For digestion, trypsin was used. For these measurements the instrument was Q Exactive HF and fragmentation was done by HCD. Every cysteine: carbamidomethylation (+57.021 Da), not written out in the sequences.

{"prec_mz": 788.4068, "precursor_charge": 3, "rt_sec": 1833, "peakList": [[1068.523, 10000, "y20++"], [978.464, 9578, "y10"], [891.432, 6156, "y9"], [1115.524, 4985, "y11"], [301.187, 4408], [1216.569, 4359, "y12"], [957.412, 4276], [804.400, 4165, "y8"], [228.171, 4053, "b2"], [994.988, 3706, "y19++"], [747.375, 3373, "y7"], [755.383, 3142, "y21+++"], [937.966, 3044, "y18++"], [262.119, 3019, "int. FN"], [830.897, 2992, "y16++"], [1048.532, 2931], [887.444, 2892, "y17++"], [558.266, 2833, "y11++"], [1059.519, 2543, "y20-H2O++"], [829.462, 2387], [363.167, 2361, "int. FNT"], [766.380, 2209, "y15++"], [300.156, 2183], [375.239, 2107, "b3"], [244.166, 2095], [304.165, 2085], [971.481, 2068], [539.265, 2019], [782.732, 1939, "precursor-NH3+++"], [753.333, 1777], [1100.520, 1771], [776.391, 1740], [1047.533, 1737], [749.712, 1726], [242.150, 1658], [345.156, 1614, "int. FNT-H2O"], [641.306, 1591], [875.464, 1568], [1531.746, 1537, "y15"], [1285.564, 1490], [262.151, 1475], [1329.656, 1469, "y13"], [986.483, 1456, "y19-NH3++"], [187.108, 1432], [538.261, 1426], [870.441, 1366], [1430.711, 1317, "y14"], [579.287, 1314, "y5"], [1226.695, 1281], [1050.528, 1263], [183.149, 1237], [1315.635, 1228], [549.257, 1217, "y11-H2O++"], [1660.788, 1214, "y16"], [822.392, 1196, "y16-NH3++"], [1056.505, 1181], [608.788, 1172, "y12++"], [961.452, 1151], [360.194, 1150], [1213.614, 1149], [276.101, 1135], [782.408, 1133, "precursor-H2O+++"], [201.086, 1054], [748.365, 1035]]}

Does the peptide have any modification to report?
No reportable modification.

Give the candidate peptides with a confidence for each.
#1 VKFNTLETTLTHSSGPASYGRP, probability 99%